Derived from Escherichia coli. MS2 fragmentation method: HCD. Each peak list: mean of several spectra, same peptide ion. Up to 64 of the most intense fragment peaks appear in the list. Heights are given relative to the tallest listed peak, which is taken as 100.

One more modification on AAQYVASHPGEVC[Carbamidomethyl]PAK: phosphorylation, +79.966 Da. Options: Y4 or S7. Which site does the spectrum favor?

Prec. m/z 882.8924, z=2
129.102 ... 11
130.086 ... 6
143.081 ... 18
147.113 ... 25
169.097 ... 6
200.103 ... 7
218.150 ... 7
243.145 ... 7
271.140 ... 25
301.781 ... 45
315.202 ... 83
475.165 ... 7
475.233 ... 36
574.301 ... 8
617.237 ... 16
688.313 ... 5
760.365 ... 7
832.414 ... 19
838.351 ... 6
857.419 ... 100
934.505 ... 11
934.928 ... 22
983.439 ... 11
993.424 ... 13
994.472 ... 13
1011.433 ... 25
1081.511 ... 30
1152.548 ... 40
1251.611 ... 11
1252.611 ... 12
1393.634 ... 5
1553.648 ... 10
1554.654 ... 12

When tested against y10 at 1081.511, y11 at 1152.548 and y12 at 1251.611, the placement at Y4 holds and the placement at S7 does not. Y4 is the modified position, so the peptide reads AAQY[Phospho]VASHPGEVC[Carbamidomethyl]PAK.

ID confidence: 99%
Marked peaks:
129.102  y1-H2O
130.086  y1-NH3
143.081  b2
147.113  y1
169.097  internal PA
200.103  internal AQ
218.150  y2
243.145  a3
271.140  b3
315.202  y3
475.233  y4
574.301  y5
760.365  y7
857.419  y8
994.472  y9
1081.511  y10
1152.548  y11
1251.611  y12
1252.611  y12 iso1